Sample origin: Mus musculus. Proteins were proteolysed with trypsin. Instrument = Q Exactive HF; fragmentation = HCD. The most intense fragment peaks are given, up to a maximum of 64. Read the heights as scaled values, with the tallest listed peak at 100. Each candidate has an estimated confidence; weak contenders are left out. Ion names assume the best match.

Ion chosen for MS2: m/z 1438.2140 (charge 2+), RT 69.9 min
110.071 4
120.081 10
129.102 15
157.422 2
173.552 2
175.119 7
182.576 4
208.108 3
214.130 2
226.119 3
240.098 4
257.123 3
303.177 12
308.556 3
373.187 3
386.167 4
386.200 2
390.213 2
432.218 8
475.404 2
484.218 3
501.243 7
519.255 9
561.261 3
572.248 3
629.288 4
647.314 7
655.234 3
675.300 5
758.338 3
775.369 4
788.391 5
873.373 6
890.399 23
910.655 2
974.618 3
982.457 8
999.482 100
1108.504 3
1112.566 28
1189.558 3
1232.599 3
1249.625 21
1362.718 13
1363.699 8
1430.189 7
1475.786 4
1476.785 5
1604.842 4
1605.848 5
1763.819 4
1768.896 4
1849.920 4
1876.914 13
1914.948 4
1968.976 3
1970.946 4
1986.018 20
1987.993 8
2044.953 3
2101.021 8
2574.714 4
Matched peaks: 110.071 imm H, 120.081 imm F, 175.119 y1, 257.123 internal QQ, 303.177 y2, 373.187 b3-NH3, 386.167 internal EQQ, 386.200 internal KEQ, 390.213 b3, 432.218 y3, 501.243 b4-H2O, 519.255 b4, 561.261 y4, 647.314 b5, 675.300 y5, 758.338 b6-NH3, 775.369 b6, 788.391 y6, 873.373 b7-NH3, 890.399 b7, 982.457 y8-NH3, 999.482 y8, 1108.504 b9, 1112.566 y9, 1232.599 y10-NH3, 1249.625 y10, 1362.718 y11, 1475.786 y12, 1476.785 y12 iso1, 1604.842 y13, 1605.848 y13 iso1, 1763.819 b14, 1876.914 b15, 1914.948 y15, 1968.976 y16-NH3, 1986.018 y16, 2101.021 y17
Likeliest peptide: FNKEQQN[Deamidated]AFYEILHLPNLNEEQR
Conf.: 0.99
Formula: C128H191N35O41
Precursor error: +6.9 ppm
Explained intensity: 78%
Backbone bonds with an ion: 19 of 22
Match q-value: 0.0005
Protein: Immunoglobulin G-binding protein A (spa, P38507)
Organism: Staphylococcus aureus
Observed mass: 2874.413 Da
Order not shown by the fragments: F1-K3, P16-N17